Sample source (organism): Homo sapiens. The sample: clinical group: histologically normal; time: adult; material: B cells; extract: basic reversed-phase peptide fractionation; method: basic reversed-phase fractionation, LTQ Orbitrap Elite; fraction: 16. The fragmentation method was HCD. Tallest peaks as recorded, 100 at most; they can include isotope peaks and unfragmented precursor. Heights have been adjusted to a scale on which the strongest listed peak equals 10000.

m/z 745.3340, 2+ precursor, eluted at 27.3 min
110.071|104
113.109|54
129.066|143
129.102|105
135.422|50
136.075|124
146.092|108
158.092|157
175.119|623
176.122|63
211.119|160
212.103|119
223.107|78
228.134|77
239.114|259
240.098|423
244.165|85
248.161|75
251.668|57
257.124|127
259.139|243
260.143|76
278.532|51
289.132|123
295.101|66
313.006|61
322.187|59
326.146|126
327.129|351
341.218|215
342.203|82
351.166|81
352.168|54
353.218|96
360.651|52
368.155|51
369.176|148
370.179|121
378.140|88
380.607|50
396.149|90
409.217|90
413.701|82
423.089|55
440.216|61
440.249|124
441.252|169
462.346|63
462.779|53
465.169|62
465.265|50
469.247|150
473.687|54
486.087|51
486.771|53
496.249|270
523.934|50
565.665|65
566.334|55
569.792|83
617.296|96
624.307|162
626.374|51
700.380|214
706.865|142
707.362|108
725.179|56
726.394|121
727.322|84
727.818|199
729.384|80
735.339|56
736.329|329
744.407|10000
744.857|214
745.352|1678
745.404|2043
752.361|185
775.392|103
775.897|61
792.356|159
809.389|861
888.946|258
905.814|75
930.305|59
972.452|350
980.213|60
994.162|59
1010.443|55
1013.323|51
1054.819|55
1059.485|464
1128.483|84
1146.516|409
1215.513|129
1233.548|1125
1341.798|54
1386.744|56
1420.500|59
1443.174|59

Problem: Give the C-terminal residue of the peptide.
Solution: Arginine, R.

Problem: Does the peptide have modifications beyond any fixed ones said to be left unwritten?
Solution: The answer is no.

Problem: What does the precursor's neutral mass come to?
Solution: In daltons, 1488.653, from (m/z − 1.00728) × 2.

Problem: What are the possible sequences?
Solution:
#1 QQSSSYGQQSSFR: 99%

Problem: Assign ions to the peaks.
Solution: 136.075 (imm Y); 158.092 (y1-17); 175.119 (y1); 176.122 (y1 M+1); 239.114 (b2-18); 240.098 (b2-17); 257.124 (b2); 322.187 (y2); 326.146 (b3-18); 327.129 (b3-17); 409.217 (y3); 496.249 (y4); 624.307 (y5); 735.339 (y6-17); 736.329 (p-18^2); 752.361 (y6); 792.356 (y7-17); 809.389 (y7); 972.452 (y8); 1059.485 (y9); 1146.516 (y10); 1233.548 (y11)

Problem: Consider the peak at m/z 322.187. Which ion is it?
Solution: The identity of the m/z 322.187 peak is y2: the last 2 residues (FR), charge 1+.

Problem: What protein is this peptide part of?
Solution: RNA-binding protein EWS (EWSR1, Q01844), residues 256 to 268.

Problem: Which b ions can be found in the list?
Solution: b2.

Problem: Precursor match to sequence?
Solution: Calculated m/z 745.3369 implies an error of -3.9 ppm.